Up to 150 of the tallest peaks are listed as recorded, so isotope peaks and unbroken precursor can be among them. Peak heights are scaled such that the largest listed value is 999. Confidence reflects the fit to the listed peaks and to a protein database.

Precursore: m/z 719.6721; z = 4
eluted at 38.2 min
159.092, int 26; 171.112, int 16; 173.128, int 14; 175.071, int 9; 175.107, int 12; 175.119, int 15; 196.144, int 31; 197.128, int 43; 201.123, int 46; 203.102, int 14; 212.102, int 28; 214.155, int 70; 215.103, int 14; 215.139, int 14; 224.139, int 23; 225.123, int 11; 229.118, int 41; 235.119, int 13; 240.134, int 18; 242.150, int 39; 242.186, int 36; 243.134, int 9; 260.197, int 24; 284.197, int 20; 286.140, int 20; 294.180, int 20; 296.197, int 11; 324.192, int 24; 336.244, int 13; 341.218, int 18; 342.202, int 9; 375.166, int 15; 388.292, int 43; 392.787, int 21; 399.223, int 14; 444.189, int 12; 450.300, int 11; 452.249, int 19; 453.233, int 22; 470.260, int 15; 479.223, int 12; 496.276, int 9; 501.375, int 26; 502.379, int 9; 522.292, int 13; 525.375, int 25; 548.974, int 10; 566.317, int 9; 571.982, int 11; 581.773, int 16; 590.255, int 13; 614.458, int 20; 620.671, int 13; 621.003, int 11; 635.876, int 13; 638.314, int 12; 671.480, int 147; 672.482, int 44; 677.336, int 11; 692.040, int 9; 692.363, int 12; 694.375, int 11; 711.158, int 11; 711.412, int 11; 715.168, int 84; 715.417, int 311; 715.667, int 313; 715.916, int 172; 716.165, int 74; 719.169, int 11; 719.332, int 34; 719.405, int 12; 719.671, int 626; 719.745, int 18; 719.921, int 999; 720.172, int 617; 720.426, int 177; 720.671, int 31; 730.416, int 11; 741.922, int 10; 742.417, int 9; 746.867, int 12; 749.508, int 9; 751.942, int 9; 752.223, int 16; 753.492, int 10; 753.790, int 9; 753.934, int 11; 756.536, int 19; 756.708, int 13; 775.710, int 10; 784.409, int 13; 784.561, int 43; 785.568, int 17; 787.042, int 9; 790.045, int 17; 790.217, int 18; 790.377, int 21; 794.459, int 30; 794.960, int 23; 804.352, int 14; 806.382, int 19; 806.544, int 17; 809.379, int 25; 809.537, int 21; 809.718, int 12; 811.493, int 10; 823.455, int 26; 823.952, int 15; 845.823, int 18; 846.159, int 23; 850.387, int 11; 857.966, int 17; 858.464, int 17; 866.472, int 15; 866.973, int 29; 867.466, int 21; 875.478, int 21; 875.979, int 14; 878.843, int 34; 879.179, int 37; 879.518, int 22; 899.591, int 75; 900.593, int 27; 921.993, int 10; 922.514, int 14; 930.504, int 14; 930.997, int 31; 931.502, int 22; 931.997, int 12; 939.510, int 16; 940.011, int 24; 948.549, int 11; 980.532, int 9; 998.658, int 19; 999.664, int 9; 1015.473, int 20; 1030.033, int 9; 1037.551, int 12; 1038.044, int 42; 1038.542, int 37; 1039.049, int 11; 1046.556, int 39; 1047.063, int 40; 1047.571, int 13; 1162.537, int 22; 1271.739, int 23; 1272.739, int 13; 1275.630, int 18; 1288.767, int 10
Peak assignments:
  171.112 IG internal
  201.123 VE-CO internal
  212.102 PN internal
  214.155 a2
  215.103 VD internal
  215.139 EI-CO internal
  224.139 b2-H2O
  225.123 b2-NH3
  229.118 VE internal
  235.119 HP internal
  242.150 b2
  242.186 y2-H2O
  243.134 EI internal
  260.197 y2
  284.197 IGL internal
  286.140 DIG internal
  324.192 b3-NH3
  336.244 y6^2
  341.218 b3
  342.202 LVE internal
  375.166 PNY internal
  388.292 y3
  392.787 y7^2
  399.223 DIGL internal
  450.300 y8^2
  452.249 b4-H2O
  453.233 b4-NH3
  470.260 b4
  501.375 y4
  502.379 y4 13C
  566.317 b5-NH3
  590.255 PNYSQ internal
  614.458 y5
  635.876 b11-H2O^2
  671.480 y6
  672.482 y6 13C
  694.375 b6-H2O
  715.168 precursor-H2O^4
  715.417 precursor-NH3^4
  715.667 precursor-NH3^4 13C
  715.916 precursor-NH3^4 13C2
  716.165 precursor-NH3^4 13C3
  719.671 precursor^4
  719.921 precursor^4 13C
  720.172 precursor^4 13C2
  720.426 precursor^4 13C3
  741.922 b13-NH3^2
  742.417 b13-NH3^2 13C
  784.561 y7
  785.568 y7 13C
  794.459 y14^2
  794.960 y14^2 13C
  823.455 b7-NH3
  845.823 y22^3
  846.159 y22^3 13C
  866.472 b15-H2O^2
  866.973 b15-NH3^2
  875.478 b15^2
  875.979 b15^2 13C
  878.843 y23^3
  879.179 y23^3 13C
  879.518 y23^3 13C2
  899.591 y8
  900.593 y8 13C
  930.504 b16-H2O^2
  930.997 b16-NH3^2
  931.502 b16-NH3^2 13C
  931.997 b16-NH3^2 13C2
  939.510 b16^2
  940.011 b16^2 13C
  980.532 b17-NH3^2
  998.658 y9
  999.664 y9 13C
  1037.551 b18-H2O^2
  1038.044 b18-NH3^2
  1038.542 b18-NH3^2 13C
  1039.049 b18-NH3^2 13C2
  1046.556 b18^2
  1047.063 b18^2 13C
  1047.571 b18^2 13C2
  1271.739 b11-NH3
  1272.739 b11-NH3 13C
  1288.767 b11
Best match: QLVEIEKVVLHPNYSQVDIGLIKLK
How sure: 0.99
Formula: C133H223N33O37
Share of listed intensity explained: 83%
Order not fixed by the main ion series: Q1-L2, I5-H11, P12-S15, L24-K25

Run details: Sample details: material: plasma. Proteins were proteolysed with trypsin. Fragmentation used: HCD.